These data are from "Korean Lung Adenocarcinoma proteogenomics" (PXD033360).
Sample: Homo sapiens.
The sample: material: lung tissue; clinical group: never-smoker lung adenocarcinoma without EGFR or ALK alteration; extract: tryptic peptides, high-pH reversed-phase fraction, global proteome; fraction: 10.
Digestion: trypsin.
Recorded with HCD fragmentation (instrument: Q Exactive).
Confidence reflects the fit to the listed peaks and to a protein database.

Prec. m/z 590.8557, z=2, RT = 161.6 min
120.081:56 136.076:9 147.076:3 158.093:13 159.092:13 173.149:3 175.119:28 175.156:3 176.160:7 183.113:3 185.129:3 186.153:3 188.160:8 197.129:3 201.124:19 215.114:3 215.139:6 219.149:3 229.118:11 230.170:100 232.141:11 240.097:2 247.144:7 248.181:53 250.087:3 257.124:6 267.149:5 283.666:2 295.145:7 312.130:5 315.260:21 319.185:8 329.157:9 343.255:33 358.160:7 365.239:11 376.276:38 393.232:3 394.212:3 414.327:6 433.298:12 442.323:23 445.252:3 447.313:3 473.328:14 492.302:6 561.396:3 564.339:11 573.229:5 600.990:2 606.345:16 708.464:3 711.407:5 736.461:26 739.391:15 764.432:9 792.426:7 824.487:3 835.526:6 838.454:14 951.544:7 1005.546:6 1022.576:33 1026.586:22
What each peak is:
y1 +R: 175.119
y2 +G: 232.141
y4 +VN: 445.252
y6 +FF: 739.391
y7 +V: 838.454
b1 +(tmt)-L: 343.255
b2 +V: 442.323
b4 +FF: 736.461
b5 +V: 835.526
y1-NH3: 158.093
y2-NH3: 215.114
y3-NH3: 329.157
a1: 315.260
a2: 414.327
a3: 561.396
a4: 708.464
int(VFF): 394.212
imm(F): 120.081
cleaved tag: 230.170
Possible peptides: {"(tmt)-LVFFVNGR": "almost certain"}
Modified residues: a TMT 6/10/11-plex tag on the N-terminus
Intensity explained: 47%
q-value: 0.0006
Protein's organism: Homo sapiens
Precursor neutral mass: 1179.697 Da
Order not fixed by the main ion series: none